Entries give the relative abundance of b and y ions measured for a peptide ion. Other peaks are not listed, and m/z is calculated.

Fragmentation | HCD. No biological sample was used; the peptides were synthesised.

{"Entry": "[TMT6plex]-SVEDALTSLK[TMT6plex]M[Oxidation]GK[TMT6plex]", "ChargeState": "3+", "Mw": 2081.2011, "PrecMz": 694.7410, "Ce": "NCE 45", "mz": [317.202, 376.276, 416.271, 433.297, 545.313, 580.333, 660.340, 731.377, 751.945, 844.461, 945.509, 1032.541, 1145.625, 1706.940], "intensity": [49, 16, 22, 35, 23, 1, 100, 52, 4, 27, 14, 11, 4, 4], "label": ["b1", "y1", "b2", "y2", "b3", "y3", "b4", "b5", "b10++", "b6", "b7", "b8", "b9", "b12"]}

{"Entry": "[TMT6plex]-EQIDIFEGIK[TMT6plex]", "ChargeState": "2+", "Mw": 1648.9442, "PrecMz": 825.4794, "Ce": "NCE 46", "mz": [359.213, 376.276, 487.271, 489.360, 546.381, 600.355, 675.424, 715.382, 822.492, 828.466, 935.576, 975.535, 1050.603, 1104.578, 1161.599], "intensity": [67, 29, 56, 6, 18, 11, 7, 100, 5, 12, 2, 5, 2, 3, 2], "label": ["b1", "y1", "b2", "y2", "y3", "b3", "y4", "b4", "y5", "b5", "y6", "b6", "y7", "b7", "b8"]}

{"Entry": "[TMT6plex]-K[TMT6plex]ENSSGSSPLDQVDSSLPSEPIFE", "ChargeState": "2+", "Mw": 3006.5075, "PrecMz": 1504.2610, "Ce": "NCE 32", "mz": [295.129, 408.213, 505.266, 587.428, 634.308, 716.471, 818.393, 830.514, 844.946, 894.481, 917.546, 931.477, 951.994, 995.510, 1004.578, 1039.026, 1095.568, 1148.631, 1187.611, 1235.663, 1252.132, 1445.800, 1560.827], "intensity": [36, 4, 100, 9, 7, 6, 89, 4, 15, 17, 5, 11, 38, 11, 8, 24, 30, 9, 7, 22, 16, 4, 14], "label": ["y2", "y3", "y4", "b1", "y5", "b2", "y7", "b3", "b12++", "b13++", "b4", "y8", "b14++", "b15++", "b5", "b16++", "b17++", "b7", "b19++", "b8", "b20++", "b10", "b11"]}

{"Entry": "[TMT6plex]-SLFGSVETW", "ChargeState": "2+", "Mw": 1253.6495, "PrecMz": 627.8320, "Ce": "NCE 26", "mz": [205.097, 306.145, 430.286, 435.187, 577.355, 634.376, 721.408, 820.477, 949.519, 1050.567], "intensity": [39, 43, 3, 3, 6, 6, 38, 50, 100, 58], "label": ["y1", "y2", "b2", "y3", "b3", "b4", "b5", "b6", "b7", "b8"]}

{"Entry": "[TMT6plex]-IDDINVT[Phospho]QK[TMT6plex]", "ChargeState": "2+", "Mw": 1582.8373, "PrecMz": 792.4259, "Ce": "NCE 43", "mz": [343.254, 376.276, 458.281, 504.334, 573.308, 686.392, 800.435, 899.504, 1126.571], "intensity": [23, 43, 39, 19, 100, 15, 33, 5, 2], "label": ["b1", "y1", "b2", "y2", "b3", "b4", "b5", "b6", "y7"]}

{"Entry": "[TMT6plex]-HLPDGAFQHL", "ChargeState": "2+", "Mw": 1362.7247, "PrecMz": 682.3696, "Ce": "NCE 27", "mz": [269.161, 367.229, 397.219, 410.729, 480.313, 484.264, 544.288, 548.293, 616.822, 672.346, 692.393, 820.451, 884.426, 967.520, 997.510, 1095.578], "intensity": [97, 22, 8, 10, 47, 7, 8, 34, 100, 31, 38, 12, 28, 24, 7, 84], "label": ["y2", "b1", "y3", "b6++", "b2", "b7++", "y4", "b8++", "b9++", "y6", "b4", "b6", "y8", "b7", "y9", "b8"]}

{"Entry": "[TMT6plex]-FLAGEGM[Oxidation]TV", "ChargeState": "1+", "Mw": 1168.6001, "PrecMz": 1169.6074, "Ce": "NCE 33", "mz": [219.134, 366.169, 377.239, 490.323, 561.360, 609.255, 618.381, 680.292, 747.424, 793.376, 804.445, 951.481, 1052.528], "intensity": [2, 1, 87, 100, 91, 2, 40, 2, 72, 2, 46, 8, 6], "label": ["y2", "y3", "b1", "b2", "b3", "y6", "b4", "y7", "b5", "y8", "b6", "b7", "b8"]}

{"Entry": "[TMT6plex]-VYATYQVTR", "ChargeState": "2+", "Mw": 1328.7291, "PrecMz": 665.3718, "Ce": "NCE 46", "mz": [175.119, 276.167, 329.239, 375.235, 492.302, 503.294, 563.339, 664.387, 666.357, 767.405, 827.450, 838.442, 955.509, 1001.505], "intensity": [100, 17, 83, 8, 64, 6, 75, 69, 9, 6, 9, 7, 5, 7], "label": ["y1", "y2", "b1", "y3", "b2", "y4", "b3", "b4", "y5", "y6", "b5", "y7", "b6", "y8"]}